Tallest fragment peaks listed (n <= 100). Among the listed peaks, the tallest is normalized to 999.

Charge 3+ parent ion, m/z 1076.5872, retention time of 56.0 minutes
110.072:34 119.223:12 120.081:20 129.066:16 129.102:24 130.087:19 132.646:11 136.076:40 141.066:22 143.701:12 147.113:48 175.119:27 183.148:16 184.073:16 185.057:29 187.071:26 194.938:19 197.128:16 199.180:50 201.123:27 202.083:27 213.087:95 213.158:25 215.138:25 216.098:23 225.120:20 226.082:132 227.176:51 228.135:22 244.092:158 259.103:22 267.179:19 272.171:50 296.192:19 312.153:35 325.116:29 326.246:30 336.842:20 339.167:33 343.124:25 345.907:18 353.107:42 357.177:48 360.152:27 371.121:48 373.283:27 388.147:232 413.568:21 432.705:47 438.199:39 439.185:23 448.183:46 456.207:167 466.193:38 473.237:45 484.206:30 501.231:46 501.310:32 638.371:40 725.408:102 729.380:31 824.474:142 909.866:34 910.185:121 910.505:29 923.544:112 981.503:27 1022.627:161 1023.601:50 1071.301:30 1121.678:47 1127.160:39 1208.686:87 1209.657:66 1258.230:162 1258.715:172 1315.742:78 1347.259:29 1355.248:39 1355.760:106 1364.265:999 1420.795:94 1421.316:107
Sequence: GSNEIPDVYIVERLFSSSLVVVVSHTKPR
Conf.: 99%
Elemental formula: C145H235N39O44; Share of listed intensity explained: 67%; Bonds covered: 16 of 28; From protein: WD repeat domain phosphoinositide-interacting protein 1 (WIPI1, Q5MNZ9); Species: Homo sapiens
Peak annotations:
  175.12 y1
  272.17 y2
  501.31 y4
  638.37 y5
  725.41 y6
  824.47 y7
  923.54 y8
  1022.63 y9
  1121.68 y10
  1127.16 y20²⁺
  1208.69 y21²⁺
  1258.23 y22²⁺
  1315.74 y23²⁺
  1364.27 y24²⁺
  1420.80 y25²⁺
  259.10 b3
  388.15 b4
  501.23 b5
  1355.25 y24-H2O²⁺
  1355.76 y24-NH3²⁺
  371.12 b4-NH3
  484.21 b5-NH3
  360.15 a4
  473.24 a5
  184.07 int(SN-H2O)
  201.12 int(SL)
  202.08 int(SN)
  213.09 int(PD)
  213.16 int(IV)
  216.10 int(NE-CO)
  226.08 int(NE-H2O)
  244.09 int(NE)
  312.15 int(PDV)
  339.17 int(NEI-H2O)
  357.18 int(NEI)
  110.07 immonium H
  120.08 immonium F
  136.08 immonium Y

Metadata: The sample was prepared from Homo sapiens. These are HCD spectra.